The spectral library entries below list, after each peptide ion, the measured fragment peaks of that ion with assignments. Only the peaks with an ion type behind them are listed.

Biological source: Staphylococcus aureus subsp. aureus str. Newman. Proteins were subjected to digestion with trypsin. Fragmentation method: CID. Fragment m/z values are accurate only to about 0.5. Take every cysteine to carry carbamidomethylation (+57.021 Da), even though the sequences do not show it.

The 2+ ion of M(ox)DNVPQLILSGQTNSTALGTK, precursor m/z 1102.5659
```
(1728.99,100) (y17)
(1277.83,83) (y13)
(1164.66,52) (y12)
(1077.51,42) (y11)
(1390.88,35) (y14)
(927.51,33) (b8)
(865.04,32) (y17(2+))
(1040.56,21) (b9)
(910.61,17) (b8-NH3)
(892.58,12) (y9)
(476.23,11) (b4)
(1503.97,9) (y15)
(856.29,8) (y17-H2O(2+))
(1730.12,7) (y17 M+1)
(814.56,7) (b7)
(489.38,7) (y5)
(1020.59,7) (y10)
(914.62,7) (y18(2+))
(1127.76,7) (b10)
(1259.86,6) (y13-H2O)
(909.70,6) (b8-H2O)
(1312.92,6) (b12)
(1900.15,5) (b18)
(1527.83,5) (b14)
(1786.95,5) (b17)
(1023.75,4) (b9-NH3)
(448.26,4) (a4)
```
Confidence: very high

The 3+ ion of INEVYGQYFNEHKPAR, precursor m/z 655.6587
```
(755.62,100) (y12(2+))
(869.73,62) (y14(2+))
(674.10,38) (y11(2+))
(805.17,37) (y13(2+))
(926.72,16) (y15(2+))
(357.17,7) (b3)
(645.57,4) (y10(2+))
(456.32,4) (b4)
(439.27,4) (b4-NH3)
(581.53,3) (y9(2+))
(343.28,3) (y3)
(619.49,2) (b5)
```
Confidence: very high